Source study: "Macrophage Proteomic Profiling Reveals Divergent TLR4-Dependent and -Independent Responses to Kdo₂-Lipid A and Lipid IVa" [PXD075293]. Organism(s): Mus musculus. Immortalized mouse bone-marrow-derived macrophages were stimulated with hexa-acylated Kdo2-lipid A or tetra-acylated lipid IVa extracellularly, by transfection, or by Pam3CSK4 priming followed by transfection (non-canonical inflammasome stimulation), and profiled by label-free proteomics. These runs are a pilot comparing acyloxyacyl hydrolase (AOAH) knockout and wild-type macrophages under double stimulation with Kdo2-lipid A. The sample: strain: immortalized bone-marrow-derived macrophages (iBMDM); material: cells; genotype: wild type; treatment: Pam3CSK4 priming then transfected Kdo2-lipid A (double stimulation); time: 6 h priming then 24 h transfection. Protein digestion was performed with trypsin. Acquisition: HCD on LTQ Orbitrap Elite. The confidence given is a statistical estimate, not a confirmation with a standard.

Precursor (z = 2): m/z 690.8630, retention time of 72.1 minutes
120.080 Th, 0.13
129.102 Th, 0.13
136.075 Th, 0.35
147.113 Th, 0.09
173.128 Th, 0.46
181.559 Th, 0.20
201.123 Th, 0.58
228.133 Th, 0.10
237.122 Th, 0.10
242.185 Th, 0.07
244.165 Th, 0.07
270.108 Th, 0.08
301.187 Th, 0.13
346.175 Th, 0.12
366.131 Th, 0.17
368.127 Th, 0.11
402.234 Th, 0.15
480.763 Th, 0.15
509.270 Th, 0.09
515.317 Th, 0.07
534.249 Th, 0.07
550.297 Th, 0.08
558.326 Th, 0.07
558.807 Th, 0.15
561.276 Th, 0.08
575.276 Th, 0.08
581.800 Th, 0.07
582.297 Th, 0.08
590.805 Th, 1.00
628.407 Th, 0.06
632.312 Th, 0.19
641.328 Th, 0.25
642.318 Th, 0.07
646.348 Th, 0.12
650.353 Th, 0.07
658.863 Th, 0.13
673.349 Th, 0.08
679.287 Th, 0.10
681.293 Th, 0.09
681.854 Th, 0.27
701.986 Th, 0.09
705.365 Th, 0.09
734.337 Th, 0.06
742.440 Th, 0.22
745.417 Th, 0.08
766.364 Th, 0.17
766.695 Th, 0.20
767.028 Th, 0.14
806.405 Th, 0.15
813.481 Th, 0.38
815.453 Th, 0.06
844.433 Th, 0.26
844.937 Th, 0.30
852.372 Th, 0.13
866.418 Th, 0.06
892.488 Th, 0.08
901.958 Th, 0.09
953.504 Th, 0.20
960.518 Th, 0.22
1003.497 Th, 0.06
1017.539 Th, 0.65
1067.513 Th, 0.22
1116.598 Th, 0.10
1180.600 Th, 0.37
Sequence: VTYGM(ox)ANLLTGPK - 0.99
Modifications: oxidation on M5
Elemental formula: C61H101N15O19S
Monoisotopic mass: 1379.7119 Da
Precursor mass error: -0.3 ppm
Explained intensity: 60%
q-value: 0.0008
Protein: Synaptic vesicle membrane protein VAT-1 homolog (Vat1, Q62465)
Protein positions: 296-308
Species: Mus musculus
Observed mass: 1379.711 Da
Stretches of unproven order: none
Annotated peaks: y1-H2O 129.102, immonium Y 136.075, y1 147.113, a2 173.128, b2 201.123, internal NL 228.133, y2 244.165, y3 301.187, b3-H2O 346.175, internal YGM(ox) 368.127, y4 402.234, y9 2+ 480.763, y10 2+ 509.270, y5 515.317, y11-CH4SO 2+ 558.807, y11-H2O 2+ 581.800, y11-NH3 2+ 582.297, y11 2+ 590.805, y6 628.407, y12 2+ 641.328, parent-CH4SO 2+ 658.863, parent-H2O 2+ 681.854, y7 742.440, y8 813.481, y9 960.518, y10 1017.539, y11-CH4SO 1116.598, y11 1180.600